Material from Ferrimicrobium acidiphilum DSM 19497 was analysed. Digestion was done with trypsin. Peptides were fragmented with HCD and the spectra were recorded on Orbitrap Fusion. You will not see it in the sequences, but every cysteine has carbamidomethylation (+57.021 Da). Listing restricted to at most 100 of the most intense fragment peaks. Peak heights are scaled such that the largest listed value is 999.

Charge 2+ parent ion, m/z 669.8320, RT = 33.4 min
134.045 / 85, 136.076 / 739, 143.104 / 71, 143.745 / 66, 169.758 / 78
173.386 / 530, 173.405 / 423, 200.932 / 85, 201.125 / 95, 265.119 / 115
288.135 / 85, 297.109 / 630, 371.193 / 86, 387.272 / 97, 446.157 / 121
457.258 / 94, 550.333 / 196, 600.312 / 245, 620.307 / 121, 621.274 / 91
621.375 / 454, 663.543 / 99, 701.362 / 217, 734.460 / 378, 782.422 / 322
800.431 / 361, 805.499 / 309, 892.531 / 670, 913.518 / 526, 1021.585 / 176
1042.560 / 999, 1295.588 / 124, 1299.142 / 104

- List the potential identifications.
  TYVHVTVLEYD [almost certain, 99%]

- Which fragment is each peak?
  y1 +D 134.045 | y2 +Y 297.109 | b2 +TY 265.119 | b5 +VHV 600.312 | b6 +T 701.362 | b7 +V 800.431 | b8 +L 913.518 | b8^2 457.258 | b9 +E 1042.560 | b7-18 782.422 | internal VT 201.125 | Y immonium 136.076

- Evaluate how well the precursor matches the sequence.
  Calculated m/z 669.8324 implies an error of -0.7 ppm.

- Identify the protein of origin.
  Uncharacterized protein (FEAC_24950, A0A0D8FU75), residues 90 to 100.

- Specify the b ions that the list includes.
  b2, b5, b6, b7, b8 and b9.